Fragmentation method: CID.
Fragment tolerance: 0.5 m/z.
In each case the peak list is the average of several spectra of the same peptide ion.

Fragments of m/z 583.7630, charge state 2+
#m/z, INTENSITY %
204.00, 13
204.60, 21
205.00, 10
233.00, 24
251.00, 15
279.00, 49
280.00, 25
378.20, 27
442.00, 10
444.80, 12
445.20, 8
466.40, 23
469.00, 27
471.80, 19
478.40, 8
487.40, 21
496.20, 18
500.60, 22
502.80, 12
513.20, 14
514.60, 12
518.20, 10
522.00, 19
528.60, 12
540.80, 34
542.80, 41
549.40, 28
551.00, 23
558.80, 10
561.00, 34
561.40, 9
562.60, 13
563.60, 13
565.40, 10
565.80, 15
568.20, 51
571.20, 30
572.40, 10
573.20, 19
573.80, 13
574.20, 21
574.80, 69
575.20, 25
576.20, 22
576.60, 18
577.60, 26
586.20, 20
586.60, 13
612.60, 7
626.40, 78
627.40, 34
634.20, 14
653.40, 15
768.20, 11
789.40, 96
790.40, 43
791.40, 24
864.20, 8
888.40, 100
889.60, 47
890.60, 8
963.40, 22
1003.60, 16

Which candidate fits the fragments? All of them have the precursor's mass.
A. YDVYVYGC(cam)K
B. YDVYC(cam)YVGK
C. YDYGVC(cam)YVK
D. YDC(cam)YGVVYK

B, that is, YDVYC(cam)YVGK. b and y ions matched in the spectrum: 8 for A, 12 for B, 5 for C and 5 for D.

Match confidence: 99%
Peak annotations: y2+ at 204.00 | a2+ at 251.00 | b2+ at 279.00 | b3+ at 378.20 | y7++ at 444.80 | y4+ at 466.40 | precursor-H2O++ at 574.80 | y5+ at 626.40 | y5+ isotope at 627.40 | y6+ at 789.40 | y6+ isotope at 790.40 | b6+ at 864.20 | y7+ at 888.40 | y7+ isotope at 889.60 | b7+ at 963.40 | y8+ at 1003.60